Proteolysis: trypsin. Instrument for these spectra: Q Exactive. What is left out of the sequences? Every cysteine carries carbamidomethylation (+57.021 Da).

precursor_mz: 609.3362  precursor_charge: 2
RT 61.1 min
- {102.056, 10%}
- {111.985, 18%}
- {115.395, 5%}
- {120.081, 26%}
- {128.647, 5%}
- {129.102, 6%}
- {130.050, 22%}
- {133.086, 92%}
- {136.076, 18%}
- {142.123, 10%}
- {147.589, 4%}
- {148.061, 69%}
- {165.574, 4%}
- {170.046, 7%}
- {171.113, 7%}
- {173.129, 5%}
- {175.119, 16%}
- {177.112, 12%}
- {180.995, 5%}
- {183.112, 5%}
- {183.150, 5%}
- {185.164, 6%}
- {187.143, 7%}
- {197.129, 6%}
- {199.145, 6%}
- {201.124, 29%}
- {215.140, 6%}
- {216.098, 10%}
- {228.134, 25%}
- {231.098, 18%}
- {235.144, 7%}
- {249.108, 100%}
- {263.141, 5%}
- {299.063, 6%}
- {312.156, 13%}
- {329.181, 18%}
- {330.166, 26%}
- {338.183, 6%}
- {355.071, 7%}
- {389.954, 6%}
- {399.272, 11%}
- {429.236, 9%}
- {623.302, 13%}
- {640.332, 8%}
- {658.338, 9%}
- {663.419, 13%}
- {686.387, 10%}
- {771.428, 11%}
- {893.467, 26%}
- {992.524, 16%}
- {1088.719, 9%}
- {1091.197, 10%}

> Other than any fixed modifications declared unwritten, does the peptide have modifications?
Negative.

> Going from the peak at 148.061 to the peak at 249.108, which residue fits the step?
They sit 101.047 apart, and that matches threonine (T) (residue mass 101.048).

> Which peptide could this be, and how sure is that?
- LTDLTNIVVTE (99%)

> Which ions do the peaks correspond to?
y1 (148.061) | y2 (249.108) | b2 (215.140) | b3 (330.166) | b6 (658.338) | b7 (771.428) | y1-H2O (130.050) | y2-H2O (231.098) | y4-H2O (429.236) | b2-H2O (197.129) | b3-H2O (312.156) | b6-H2O (640.332) | a2 (187.143) | internal LTN (329.181) | imm E (102.056)

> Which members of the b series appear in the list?
b2, b3, b6 and b7.

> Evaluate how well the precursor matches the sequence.
Calc. m/z 609.3348, error +2.3 ppm.